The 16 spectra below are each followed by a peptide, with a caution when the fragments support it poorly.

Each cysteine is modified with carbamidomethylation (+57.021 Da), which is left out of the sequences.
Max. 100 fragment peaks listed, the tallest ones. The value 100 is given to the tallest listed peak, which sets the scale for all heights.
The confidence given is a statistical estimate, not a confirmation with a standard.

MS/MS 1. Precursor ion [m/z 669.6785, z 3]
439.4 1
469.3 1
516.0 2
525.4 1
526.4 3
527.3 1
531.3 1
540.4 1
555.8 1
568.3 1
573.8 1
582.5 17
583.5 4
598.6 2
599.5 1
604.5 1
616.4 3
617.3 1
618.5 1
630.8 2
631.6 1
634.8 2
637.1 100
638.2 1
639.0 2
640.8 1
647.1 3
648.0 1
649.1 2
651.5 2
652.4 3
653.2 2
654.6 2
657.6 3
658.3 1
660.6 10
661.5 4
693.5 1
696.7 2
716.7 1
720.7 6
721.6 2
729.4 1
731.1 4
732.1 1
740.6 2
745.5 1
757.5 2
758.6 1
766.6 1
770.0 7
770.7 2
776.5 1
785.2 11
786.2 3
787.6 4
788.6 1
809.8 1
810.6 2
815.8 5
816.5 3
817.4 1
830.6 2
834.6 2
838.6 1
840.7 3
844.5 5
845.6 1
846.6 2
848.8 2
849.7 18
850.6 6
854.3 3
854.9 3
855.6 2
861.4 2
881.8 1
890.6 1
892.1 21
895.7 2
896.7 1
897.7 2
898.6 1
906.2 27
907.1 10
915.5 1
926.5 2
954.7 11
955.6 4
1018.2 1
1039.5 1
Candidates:
#1 VPLEEFEYRIDNVNAAK | 0.99
Mods: none; Measured neutral mass: 2006.014 Da
Identified fragments: 616.4 (y6), 647.1 (y11²⁺), 720.7 (y12²⁺ +F), 785.2 (y13²⁺ +E), 849.7 (y14²⁺ +E), 906.2 (y15²⁺ +L), 954.7 (y16²⁺ +P), 637.1 (y16³⁺), 582.5 (y10²⁺ or b9²⁺), 617.3 (y6 iso1)

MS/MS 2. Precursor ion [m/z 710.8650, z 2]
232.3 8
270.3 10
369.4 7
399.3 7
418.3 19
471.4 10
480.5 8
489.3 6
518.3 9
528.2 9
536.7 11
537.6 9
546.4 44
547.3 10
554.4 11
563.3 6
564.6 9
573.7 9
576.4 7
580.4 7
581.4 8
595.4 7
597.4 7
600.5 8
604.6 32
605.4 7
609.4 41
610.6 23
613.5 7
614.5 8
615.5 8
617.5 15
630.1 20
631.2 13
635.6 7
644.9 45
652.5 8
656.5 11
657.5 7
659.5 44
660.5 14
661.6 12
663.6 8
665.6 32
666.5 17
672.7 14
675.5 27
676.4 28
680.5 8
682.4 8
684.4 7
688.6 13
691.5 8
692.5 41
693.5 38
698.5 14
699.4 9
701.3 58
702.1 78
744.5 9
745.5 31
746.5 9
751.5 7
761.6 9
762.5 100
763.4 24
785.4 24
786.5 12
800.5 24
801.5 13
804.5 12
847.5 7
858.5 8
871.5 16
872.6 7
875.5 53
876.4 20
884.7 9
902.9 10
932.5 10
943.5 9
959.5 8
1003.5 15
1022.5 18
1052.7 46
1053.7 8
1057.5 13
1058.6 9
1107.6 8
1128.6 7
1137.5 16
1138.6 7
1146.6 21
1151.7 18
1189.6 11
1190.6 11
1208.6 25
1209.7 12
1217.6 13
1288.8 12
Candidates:
#1 VLADFISEQWGR | 0.99
Mods: none; Taxon: Magallana gigas; Measured neutral mass: 1419.715 Da
Identified fragments: 232.3 (y2 +GR), 418.3 (y3 +W), 675.5 (y5 +EQ), 762.5 (y6 +S), 875.5 (y7 +I), 1022.5 (y8 +F), 1137.5 (y9 +D), 1208.6 (y10 +A), 399.3 (b4), 659.5 (b6 +FI), 1003.5 (b9 +SEQ), 1189.6 (b10 +W), 652.5 (y11-H2O²⁺), 518.3 (a5), 847.5 (a8), 546.4 (y4 or b5), 702.1 (prec-H2O²⁺), 660.5 (b6 iso1), 763.4 (y6 iso1), 876.4 (y7 iso1), 1138.6 (y9 iso1), 1209.7 (y10 iso1)

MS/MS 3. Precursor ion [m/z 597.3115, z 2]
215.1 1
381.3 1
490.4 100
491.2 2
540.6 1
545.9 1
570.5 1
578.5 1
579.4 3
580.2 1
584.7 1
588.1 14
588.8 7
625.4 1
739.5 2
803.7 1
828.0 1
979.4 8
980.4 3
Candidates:
#1 LTPEQYSVTR | 0.90
Mods: none; Measured neutral mass: 1192.608 Da
Identified fragments: 979.4 (y8), 490.4 (y8²⁺), 588.1 (prec-H2O²⁺), 980.4 (y8 iso1)

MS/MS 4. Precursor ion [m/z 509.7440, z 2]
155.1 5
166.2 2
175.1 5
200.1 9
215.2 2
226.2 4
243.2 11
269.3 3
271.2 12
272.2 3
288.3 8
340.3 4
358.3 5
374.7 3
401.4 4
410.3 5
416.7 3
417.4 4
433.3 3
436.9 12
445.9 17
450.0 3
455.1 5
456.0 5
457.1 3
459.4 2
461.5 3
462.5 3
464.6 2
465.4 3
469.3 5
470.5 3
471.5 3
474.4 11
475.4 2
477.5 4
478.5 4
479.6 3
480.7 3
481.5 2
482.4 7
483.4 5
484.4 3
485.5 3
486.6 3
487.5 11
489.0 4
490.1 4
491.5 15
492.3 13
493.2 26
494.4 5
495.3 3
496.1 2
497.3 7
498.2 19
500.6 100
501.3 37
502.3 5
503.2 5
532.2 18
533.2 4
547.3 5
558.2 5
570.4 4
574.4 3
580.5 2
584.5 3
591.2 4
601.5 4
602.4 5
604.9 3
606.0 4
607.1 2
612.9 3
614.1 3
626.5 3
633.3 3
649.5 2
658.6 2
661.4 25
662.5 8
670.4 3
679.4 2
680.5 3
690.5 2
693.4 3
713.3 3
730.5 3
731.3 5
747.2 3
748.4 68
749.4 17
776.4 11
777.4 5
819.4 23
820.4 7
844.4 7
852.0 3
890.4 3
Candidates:
#1 AGAASEDEIR | 0.99
Mods: none; Measured neutral mass: 1017.473 Da
Identified fragments: 175.1 (y1 +R), 288.3 (y2 +I), 532.2 (y4 +DE), 661.4 (y5 +E), 748.4 (y6 +S), 819.4 (y7 +A), 445.9 (y8²⁺ +A), 474.4 (y9²⁺ +G), 200.1 (b3 +AGA), 271.2 (b4 +A), 358.3 (b5 +S), 844.4 (b9), 436.9 (y8-H2O²⁺), 340.3 (b5-H2O), 469.3 (b6-H2O), 713.3 (b8-H2O), 243.2 (a4), 500.6 (prec-H2O²⁺), 533.2 (y4 iso1), 662.5 (y5 iso1), 749.4 (y6 iso1), 820.4 (y7 iso1)

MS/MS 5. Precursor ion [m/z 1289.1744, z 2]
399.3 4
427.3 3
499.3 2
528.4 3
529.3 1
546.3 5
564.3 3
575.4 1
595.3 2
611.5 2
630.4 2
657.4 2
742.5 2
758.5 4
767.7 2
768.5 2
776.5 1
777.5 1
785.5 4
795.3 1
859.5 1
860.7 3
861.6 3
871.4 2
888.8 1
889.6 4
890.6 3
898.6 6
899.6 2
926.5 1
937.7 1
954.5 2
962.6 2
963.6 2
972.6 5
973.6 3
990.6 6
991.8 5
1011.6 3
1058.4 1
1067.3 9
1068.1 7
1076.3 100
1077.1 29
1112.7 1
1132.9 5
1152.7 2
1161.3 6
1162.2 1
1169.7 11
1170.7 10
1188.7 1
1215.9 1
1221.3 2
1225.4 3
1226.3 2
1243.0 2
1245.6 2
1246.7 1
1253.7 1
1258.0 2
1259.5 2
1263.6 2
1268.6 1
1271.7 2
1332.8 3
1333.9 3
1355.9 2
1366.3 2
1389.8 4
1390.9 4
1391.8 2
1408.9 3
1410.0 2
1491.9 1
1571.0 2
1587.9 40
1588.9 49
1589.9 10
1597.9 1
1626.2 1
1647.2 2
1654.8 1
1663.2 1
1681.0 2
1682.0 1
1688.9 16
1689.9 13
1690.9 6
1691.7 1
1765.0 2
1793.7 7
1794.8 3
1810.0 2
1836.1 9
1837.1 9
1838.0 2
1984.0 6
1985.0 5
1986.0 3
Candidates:
#1 AGGAGIPAFFTPTGYGTLIQEGGAPVK | 0.99
Mods: none; Measured neutral mass: 2576.334 Da
Identified fragments: 528.4 (y6), 657.4 (y7 +E), 785.5 (y8 +Q), 898.6 (y9 +I), 1011.6 (y10 +L), 1169.7 (y12 +GT), 1332.8 (y13 +Y), 1389.8 (y14 +G), 1587.9 (y16 +PT), 1688.9 (y17 +T), 1836.1 (y18 +F), 1076.3 (y21²⁺ +PAF), 1132.9 (y22²⁺ +I), 1161.3 (y23²⁺ +G), 1225.4 (y25²⁺ +GA), 427.3 (b6), 595.3 (b8 +PA), 889.6 (b10 +FF), 990.6 (b11 +T), 1408.9 (b15), 1067.3 (y21-H2O²⁺), 972.6 (b11-H2O), 399.3 (a6), 861.6 (a10), 899.6 (y9 iso1), 973.6 (b11-H2O iso1), 1333.9 (y13 iso1), 1410.0 (b15 iso1), 1588.9 (y16 iso1), 1689.9 (y17 iso1), 1837.1 (y18 iso1)

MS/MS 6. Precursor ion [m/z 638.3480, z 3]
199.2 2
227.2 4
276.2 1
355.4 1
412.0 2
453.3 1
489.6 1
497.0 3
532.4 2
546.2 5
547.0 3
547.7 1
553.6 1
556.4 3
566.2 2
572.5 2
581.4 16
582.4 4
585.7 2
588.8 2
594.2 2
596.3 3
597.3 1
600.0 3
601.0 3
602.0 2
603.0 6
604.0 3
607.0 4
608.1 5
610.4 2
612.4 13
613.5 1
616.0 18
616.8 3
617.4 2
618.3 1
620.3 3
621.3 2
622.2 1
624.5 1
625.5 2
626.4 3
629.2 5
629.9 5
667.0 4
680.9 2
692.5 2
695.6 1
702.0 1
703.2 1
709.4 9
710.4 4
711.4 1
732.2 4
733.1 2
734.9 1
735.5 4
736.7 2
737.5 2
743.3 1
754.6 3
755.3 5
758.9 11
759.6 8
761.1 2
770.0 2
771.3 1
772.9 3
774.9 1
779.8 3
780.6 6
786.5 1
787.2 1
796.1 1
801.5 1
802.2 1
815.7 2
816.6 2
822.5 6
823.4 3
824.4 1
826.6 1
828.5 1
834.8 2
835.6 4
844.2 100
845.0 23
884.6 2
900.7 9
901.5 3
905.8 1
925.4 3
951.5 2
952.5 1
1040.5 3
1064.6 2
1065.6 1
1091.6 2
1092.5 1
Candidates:
#1 ILGAGVHQTDVIQGMVFK | 0.99
Mods: none; Measured neutral mass: 1912.022 Da
Identified fragments: 581.4 (y5), 709.4 (y6 +Q), 822.5 (y7 +I), 815.7 (y15²⁺), 844.2 (y16²⁺ +G), 900.7 (y17²⁺ +L), 227.2 (b2 +IL), 497.0 (b10²⁺), 1091.6 (b11 +V), 603.0 (b12²⁺ +I), 667.0 (b13²⁺ +Q), 759.6 (b8-NH3), 199.2 (a2), 582.4 (y5 iso1), 710.4 (y6 iso1), 823.4 (y7 iso1), 1092.5 (b11 iso1)

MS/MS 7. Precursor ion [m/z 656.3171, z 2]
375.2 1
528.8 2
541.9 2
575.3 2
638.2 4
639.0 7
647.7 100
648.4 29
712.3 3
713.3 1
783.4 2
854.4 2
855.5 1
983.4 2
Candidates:
#1 QTVEAAHAEAER | 0.99
Mods: none; Measured neutral mass: 1310.620 Da
Identified fragments: 375.2 (y3 +AER), 575.3 (y5 +AE), 712.3 (y6 +H), 783.4 (y7 +A), 854.4 (y8 +A), 983.4 (y9 +E), 541.9 (y10²⁺ +V), 647.7 (prec-H2O²⁺), 713.3 (y6 iso1), 855.5 (y8 iso1)

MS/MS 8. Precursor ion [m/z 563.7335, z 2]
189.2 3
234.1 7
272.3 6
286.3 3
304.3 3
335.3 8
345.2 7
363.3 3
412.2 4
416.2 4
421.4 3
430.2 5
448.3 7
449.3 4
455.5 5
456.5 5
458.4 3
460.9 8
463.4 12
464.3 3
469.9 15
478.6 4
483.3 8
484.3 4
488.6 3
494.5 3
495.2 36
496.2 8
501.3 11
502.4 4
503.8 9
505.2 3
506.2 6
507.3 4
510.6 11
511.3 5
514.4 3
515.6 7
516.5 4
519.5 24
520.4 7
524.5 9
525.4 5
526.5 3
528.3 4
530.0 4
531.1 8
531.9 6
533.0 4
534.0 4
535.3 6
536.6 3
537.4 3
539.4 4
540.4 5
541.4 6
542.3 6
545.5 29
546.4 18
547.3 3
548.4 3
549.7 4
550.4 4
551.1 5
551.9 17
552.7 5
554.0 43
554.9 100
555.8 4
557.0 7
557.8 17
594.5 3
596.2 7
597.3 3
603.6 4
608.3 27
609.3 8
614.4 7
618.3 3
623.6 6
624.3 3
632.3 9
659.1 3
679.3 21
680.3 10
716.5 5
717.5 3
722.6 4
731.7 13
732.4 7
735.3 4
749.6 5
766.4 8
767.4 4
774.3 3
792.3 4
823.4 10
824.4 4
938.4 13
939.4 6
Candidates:
#1 STDGSALCCR | 0.99
Mods: only the fixed ones; Measured neutral mass: 1125.452 Da
Identified fragments: 335.3 (y2 +CR), 495.2 (y3 +C), 608.3 (y4 +L), 679.3 (y5 +A), 766.4 (y6 +S), 823.4 (y7 +G), 938.4 (y8 +D), 469.9 (y8²⁺), 189.2 (b2 +ST), 448.3 (b5 +DGS), 632.3 (b7 +AL), 792.3 (b8 +C), 460.9 (y8-H2O²⁺), 430.2 (b5-H2O), 501.3 (b6-H2O), 614.4 (b7-H2O), 774.3 (b8-H2O), 554.9 (prec-H2O²⁺), 496.2 (y3 iso1), 502.4 (b6-H2O iso1), 609.3 (y4 iso1), 680.3 (y5 iso1), 767.4 (y6 iso1), 824.4 (y7 iso1), 939.4 (y8 iso1)

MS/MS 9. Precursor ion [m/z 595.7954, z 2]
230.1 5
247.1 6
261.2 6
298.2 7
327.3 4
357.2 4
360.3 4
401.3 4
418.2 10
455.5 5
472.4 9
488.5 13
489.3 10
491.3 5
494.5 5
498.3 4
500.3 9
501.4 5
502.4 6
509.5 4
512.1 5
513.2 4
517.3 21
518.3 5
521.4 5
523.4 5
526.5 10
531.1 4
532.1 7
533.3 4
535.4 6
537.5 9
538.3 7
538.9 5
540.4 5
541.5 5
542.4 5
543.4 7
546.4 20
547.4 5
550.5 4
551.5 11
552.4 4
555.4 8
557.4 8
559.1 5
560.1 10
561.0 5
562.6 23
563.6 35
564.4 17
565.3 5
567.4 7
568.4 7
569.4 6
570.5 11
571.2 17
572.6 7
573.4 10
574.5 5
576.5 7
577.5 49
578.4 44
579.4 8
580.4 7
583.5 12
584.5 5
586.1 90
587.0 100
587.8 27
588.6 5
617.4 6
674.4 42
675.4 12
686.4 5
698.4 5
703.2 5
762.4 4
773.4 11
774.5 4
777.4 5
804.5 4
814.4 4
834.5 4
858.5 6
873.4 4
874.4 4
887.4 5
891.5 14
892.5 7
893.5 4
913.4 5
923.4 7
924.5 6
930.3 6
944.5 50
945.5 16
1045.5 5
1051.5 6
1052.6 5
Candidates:
#1 VM(ox)GNVGEQVNK | 0.99
Mods: oxidation on M2; Measured neutral mass: 1189.576 Da
Identified fragments: 261.2 (y2 +NK), 360.3 (y3 +V), 488.5 (y4 +Q), 617.4 (y5 +E), 674.4 (y6 +G), 773.4 (y7 +V), 887.4 (y8 +N), 944.5 (y9 +G), 546.4 (y10²⁺ +M(ox)), 247.1 (b2 +VM(ox)), 418.2 (b4 +GN), 517.3 (b5 +V), 500.3 (b5-NH3), 557.4 (b6-NH3), 686.4 (b7-NH3), 814.4 (b8-NH3), 913.4 (b9-NH3), 587.0 (prec-H2O²⁺), 518.3 (b5 iso1), 675.4 (y6 iso1), 774.5 (y7 iso1), 945.5 (y9 iso1)

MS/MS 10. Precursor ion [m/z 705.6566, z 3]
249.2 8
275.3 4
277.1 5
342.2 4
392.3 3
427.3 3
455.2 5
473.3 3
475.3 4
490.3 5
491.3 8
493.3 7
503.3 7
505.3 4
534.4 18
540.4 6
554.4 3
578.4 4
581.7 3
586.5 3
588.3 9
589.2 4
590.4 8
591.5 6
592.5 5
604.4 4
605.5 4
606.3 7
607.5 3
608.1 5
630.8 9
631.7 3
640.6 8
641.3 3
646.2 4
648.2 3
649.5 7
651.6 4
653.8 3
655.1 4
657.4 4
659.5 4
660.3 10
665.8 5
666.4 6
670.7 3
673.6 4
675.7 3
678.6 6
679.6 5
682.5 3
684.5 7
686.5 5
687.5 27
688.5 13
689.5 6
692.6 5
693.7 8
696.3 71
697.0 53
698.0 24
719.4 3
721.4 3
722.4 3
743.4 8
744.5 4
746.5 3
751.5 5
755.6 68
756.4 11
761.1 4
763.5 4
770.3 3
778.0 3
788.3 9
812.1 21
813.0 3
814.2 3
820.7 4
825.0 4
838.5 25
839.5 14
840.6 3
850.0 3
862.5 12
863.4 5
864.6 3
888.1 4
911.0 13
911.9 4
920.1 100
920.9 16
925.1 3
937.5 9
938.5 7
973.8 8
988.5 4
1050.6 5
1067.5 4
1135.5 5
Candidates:
#1 YIDTIDPDDPEYVKEM(ox)R | 0.99
Mods: oxidation on M16; Measured neutral mass: 2113.948 Da
Identified fragments: 1067.5 (y8), 534.4 (y8²⁺), 755.6 (y12²⁺), 812.1 (y13²⁺ +I), 862.5 (y14²⁺ +T), 920.1 (y15²⁺ +D), 277.1 (b2 +YI), 392.3 (b3 +D), 493.3 (b4 +T), 606.3 (b5 +I), 721.4 (b6 +D), 660.3 (y5-H2O), 911.0 (y15-H2O²⁺), 588.3 (b5-H2O), 249.2 (a2), 589.2 (b5-H2O iso1), 607.5 (b5 iso1)

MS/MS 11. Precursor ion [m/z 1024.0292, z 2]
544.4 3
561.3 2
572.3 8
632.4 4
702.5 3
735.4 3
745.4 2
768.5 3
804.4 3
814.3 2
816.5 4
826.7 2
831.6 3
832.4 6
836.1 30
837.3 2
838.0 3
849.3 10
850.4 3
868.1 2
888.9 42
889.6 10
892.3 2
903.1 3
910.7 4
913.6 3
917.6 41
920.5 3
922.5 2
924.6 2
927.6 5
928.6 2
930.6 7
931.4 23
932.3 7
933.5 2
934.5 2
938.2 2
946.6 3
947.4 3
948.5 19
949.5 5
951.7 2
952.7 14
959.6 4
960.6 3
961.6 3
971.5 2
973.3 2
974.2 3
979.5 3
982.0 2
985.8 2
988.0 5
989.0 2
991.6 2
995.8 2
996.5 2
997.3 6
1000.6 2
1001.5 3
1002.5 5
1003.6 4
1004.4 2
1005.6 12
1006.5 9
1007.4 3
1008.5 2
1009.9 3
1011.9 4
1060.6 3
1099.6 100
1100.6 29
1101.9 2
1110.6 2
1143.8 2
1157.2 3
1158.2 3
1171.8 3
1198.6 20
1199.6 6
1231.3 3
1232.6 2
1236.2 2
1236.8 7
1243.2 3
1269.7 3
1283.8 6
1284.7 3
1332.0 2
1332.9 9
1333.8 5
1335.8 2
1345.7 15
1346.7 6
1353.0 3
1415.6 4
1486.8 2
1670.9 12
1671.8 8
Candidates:
#1 NVYPDLFVPGEAIASGEIR | 0.99
Mods: none; Measured neutral mass: 2046.044 Da
Identified fragments: 632.4 (y6), 745.4 (y7 +I), 816.5 (y8 +A), 1002.5 (y10 +GE), 1099.6 (y11 +P), 1198.6 (y12 +V), 1345.7 (y13 +F), 1670.9 (y16 +PDL), 836.1 (y16²⁺), 917.6 (y17²⁺ +Y), 702.5 (b6), 849.3 (b7 +F), 948.5 (b8 +V), 1486.8 (b14), 832.4 (b7-NH3), 931.4 (b8-NH3), 920.5 (a8), 850.4 (b7 iso1), 932.3 (b8-NH3 iso1), 949.5 (b8 iso1), 1003.6 (y10 iso1), 1100.6 (y11 iso1), 1199.6 (y12 iso1), 1346.7 (y13 iso1), 1671.8 (y16 iso1)

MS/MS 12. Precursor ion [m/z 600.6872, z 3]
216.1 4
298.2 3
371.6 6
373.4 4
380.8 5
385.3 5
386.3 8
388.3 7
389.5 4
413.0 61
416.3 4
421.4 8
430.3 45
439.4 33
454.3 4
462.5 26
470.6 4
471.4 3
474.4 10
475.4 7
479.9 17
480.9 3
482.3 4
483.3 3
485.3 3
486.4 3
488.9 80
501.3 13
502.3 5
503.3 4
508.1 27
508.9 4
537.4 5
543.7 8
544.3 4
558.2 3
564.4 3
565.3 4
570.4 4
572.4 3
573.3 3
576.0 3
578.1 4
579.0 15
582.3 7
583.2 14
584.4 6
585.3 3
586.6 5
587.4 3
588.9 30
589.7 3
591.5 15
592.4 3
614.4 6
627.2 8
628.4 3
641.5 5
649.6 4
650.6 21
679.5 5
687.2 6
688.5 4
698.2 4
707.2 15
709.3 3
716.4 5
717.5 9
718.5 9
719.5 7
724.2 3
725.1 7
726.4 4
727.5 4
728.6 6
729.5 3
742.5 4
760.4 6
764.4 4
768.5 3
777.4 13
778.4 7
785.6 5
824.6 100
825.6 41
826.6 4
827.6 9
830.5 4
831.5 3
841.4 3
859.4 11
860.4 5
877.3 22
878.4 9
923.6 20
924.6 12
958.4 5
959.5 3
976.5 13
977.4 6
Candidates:
#1 QSSSLSSTVVPLLLQLK | 0.99
Mods: none; Measured neutral mass: 1799.040 Da
Identified fragments: 388.3 (y3 +QLK), 501.3 (y4 +L), 614.4 (y5 +L), 727.5 (y6 +L), 824.6 (y7 +P), 413.0 (y7²⁺), 923.6 (y8 +V), 462.5 (y8²⁺), 216.1 (b2 +QS), 877.3 (b9), 439.4 (b9²⁺), 976.5 (b10 +V), 488.9 (b10²⁺), 650.6 (b13²⁺ +PLL), 707.2 (b14²⁺ +L), 573.3 (b6-NH3), 859.4 (b9-H2O), 430.3 (b9-H2O²⁺), 479.9 (b10-H2O²⁺), 827.6 (b16²⁺ or y16-H2O²⁺), 502.3 (y4 iso1), 825.6 (y7 iso1), 878.4 (b9 iso1), 924.6 (y8 iso1), 977.4 (b10 iso1)

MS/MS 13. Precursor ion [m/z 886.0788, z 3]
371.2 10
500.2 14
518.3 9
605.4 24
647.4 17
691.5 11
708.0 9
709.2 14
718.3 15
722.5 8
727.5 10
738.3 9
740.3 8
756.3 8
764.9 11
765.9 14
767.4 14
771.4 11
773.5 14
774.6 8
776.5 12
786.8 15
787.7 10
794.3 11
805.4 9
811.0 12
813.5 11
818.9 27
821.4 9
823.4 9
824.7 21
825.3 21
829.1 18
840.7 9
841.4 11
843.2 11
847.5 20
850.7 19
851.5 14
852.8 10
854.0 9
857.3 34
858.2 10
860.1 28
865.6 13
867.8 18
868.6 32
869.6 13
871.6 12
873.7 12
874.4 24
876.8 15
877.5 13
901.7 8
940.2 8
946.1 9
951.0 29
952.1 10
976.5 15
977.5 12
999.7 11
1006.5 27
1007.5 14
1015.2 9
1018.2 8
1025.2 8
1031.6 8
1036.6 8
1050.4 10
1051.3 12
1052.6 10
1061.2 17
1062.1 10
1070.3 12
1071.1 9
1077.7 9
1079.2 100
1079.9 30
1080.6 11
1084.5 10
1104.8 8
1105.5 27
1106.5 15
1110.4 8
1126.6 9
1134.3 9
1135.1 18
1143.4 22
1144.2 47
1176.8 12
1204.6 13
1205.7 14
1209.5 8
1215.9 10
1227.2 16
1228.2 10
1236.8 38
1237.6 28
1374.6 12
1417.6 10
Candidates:
#1 SPWEGAQTNIHCAVEESLENVTGK | 0.99
Mods: only the fixed ones; Measured neutral mass: 2655.215 Da
Identified fragments: 518.3 (y5), 647.4 (y6 +E), 847.5 (y8 +SL), 976.5 (y9 +E), 1105.5 (y10 +E), 1204.6 (y11 +V), 951.0 (y17²⁺), 1015.2 (y18²⁺ +Q), 1050.4 (y19²⁺ +A), 1079.2 (y20²⁺ +G), 1236.8 (y22²⁺ +WE), 371.2 (b3 +SPW), 500.2 (b4 +E), 756.3 (b7 +GAQ), 1084.5 (b10 +TNI), 691.5 (b12²⁺ +HC), 776.5 (b14²⁺ +AV), 1176.8 (b21²⁺), 1227.2 (b22²⁺ +T), 738.3 (b7-H2O), 857.3 (b8 or y23³⁺), 977.5 (y9 iso1), 1106.5 (y10 iso1)

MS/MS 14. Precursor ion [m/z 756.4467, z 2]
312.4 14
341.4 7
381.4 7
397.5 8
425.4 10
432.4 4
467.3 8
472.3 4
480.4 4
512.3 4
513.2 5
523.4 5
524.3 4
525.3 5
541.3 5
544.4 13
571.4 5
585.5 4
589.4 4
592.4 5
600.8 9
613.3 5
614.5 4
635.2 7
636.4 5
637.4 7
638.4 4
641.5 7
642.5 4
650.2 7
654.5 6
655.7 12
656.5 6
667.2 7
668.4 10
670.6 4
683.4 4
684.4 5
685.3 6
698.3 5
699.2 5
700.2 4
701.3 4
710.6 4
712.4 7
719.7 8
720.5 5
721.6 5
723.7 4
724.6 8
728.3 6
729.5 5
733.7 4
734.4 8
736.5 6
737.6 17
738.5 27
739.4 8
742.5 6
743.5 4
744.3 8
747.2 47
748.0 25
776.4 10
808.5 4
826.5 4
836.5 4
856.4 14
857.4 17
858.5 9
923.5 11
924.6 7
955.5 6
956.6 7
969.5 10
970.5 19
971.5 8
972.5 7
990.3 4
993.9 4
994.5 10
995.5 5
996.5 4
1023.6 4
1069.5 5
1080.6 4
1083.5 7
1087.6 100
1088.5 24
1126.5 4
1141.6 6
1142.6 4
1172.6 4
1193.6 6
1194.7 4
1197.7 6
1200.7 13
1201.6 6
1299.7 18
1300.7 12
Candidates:
#1 IVVLPTLCIAIDGK | 0.99
Mods: only the fixed ones; Measured neutral mass: 1510.879 Da
Identified fragments: 776.4 (y7), 1087.6 (y10 +PTL), 544.4 (y10²⁺), 1200.7 (y11 +L), 600.8 (y11²⁺), 1299.7 (y12 +V), 312.4 (b3 +IVV), 425.4 (b4 +L), 736.5 (b7 +PTL), 1080.6 (b10 +CIA), 747.2 (prec-H2O²⁺), 1088.5 (y10 iso1), 1201.6 (y11 iso1), 1300.7 (y12 iso1)

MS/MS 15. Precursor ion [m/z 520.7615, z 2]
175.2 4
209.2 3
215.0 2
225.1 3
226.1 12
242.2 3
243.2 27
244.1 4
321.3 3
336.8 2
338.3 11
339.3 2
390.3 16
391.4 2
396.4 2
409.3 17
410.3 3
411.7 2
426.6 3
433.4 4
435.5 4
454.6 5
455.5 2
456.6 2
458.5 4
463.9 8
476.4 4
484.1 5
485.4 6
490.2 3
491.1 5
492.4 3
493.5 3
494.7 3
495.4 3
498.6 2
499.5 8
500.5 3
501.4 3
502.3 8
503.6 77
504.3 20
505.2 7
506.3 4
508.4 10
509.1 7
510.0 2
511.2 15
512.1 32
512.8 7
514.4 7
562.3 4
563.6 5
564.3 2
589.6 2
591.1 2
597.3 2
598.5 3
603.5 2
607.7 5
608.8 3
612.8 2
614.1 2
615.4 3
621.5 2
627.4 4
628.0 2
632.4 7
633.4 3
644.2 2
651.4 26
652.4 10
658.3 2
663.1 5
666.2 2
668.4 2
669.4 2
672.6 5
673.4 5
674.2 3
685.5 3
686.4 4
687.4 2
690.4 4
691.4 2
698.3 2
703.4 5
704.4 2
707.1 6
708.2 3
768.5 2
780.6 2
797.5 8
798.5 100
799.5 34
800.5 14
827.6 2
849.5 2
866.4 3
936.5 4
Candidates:
#1 NQFEIAYR | 0.99
Mods: none; Measured neutral mass: 1039.508 Da
Identified fragments: 175.2 (y1 +R), 338.3 (y2 +Y), 409.3 (y3 +A), 651.4 (y5 +EI), 798.5 (y6 +F), 243.2 (b2 +NQ), 390.3 (b3 +F), 632.4 (b5 +EI), 703.4 (b6 +A), 866.4 (b7 +Y), 226.1 (b2-NH3), 502.3 (b4-NH3), 615.4 (b5-NH3), 685.5 (b6-H2O), 686.4 (b6-NH3), 849.5 (b7-NH3), 512.1 (prec-H2O²⁺), 410.3 (y3 iso1), 652.4 (y5 iso1), 687.4 (b6-NH3 iso1), 704.4 (b6 iso1), 799.5 (y6 iso1)

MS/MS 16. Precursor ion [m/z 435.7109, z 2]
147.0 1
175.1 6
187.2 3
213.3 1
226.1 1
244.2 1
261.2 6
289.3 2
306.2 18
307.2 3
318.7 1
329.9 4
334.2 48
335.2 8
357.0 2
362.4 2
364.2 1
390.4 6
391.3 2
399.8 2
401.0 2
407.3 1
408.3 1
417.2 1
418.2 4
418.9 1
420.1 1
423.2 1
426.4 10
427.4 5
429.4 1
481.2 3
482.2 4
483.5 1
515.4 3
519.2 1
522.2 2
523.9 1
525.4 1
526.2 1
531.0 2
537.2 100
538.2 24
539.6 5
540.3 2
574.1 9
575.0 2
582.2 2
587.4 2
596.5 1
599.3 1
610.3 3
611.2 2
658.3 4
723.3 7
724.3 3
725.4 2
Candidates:
#1 KCTYGNK | 0.80
Measured neutral mass: 869.407 Da
Identified fragments: 481.2 (y4), 289.3 (b2 +KC), 390.4 (b3 +T), 610.3 (b5 +YG), 426.4 (prec-H2O²⁺), 391.3 (b3 iso1), 611.2 (b5 iso1)

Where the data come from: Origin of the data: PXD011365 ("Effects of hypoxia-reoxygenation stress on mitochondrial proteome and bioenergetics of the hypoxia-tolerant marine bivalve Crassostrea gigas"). Sample origin: Magallana gigas. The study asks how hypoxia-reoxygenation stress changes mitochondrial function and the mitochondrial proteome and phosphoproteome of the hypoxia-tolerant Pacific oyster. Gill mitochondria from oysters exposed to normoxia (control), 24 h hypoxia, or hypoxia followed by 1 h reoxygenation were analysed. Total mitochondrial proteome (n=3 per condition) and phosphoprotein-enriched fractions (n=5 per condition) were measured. Peptides were produced with trypsin as the protease. Fragment masses are of low resolution, good to about 0.5 m/z.